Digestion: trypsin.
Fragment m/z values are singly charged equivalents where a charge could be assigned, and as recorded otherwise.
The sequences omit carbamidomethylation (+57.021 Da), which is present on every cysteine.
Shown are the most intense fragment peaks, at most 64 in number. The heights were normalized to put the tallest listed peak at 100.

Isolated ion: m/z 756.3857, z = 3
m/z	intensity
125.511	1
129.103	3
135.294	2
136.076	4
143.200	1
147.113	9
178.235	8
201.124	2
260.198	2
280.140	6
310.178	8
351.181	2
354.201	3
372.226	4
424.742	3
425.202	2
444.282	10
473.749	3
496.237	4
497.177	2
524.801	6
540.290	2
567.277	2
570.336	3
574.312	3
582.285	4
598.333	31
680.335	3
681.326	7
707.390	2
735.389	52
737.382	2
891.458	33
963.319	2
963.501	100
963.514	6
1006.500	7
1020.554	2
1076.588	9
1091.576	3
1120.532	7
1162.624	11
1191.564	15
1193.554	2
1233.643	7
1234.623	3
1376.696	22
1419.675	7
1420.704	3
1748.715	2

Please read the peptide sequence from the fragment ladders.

Precursor (3+) at m/z 756.3857: neutral mass 2266.135 Da.

y ions read from the C-terminal end; the starting point is water plus a proton (19.018):
y1 147.113: +128.095 = K
y2 310.178: +163.065 = Y
y3 425.202: +115.024 = D
y4 496.237: +71.035 = A
y5 567.277: +71.040 = A
y6 681.326: +114.049 = N
y8 891.458: +210.132 = a gap (could be L/I + P, in either order)
y9 1006.500: +115.042 = D
y10 1120.532: +114.032 = N
y11 1191.564: +71.032 = A
y13 1419.675: +228.111 = a gap (could be D + L/I, or E + V, or M + P, in either order)
Delta (MH+ - last y): 847.47 = an unassigned stretch

The b series is read from the N-terminus and starts from a proton (1.007):
b? 598.333: +597.326 = an unassigned stretch
b? 735.389: +137.056 = H
b? 963.501: +228.112 = a gap (could be D + L/I, or E + V, or M + P, in either order)
b? 1076.588: +113.087 = L/I
b? 1376.696: +300.108 = a gap (could be H + Y, or N + W, in either order)

Given the precursor mass, the b ion at 735.389 and the y ion at 1419.675 break bonds that are 113.09 apart: L/I
Given the precursor mass, the b ion at 963.501 and the y ion at 1419.675 break bonds that are 115.03 apart: D

Partial sequence: (597.326 Da)HLDLAND(210.132 Da)NAADYK. I and L are not distinguished.

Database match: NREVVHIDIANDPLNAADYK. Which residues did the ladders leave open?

Gap 597.326 -> NREVV (597.323)
Gap 210.132 -> PL (210.137)
Whole peptide: calculated 2266.134 Da, measured 2266.135.

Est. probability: 99%
Marked peaks: 129.103 -> y1-18, 136.076 -> imm(Y), 147.113 -> y1, 310.178 -> y2, 424.742 -> b7^2+, 425.202 -> y3, 473.749 -> b8-17^2+, 496.237 -> y4, 567.277 -> y5, 570.336 -> a5, 574.312 -> b10^2+, 582.285 -> int. PLNAAD, 598.333 -> b5, 680.335 -> b12-17^2+, 681.326 -> y6, 735.389 -> b6, 737.382 -> b13^2+, 891.458 -> y8, 963.501 -> b8, 1006.500 -> y9, 1076.588 -> b9, 1120.532 -> y10, 1191.564 -> y11, 1376.696 -> b12, 1419.675 -> y13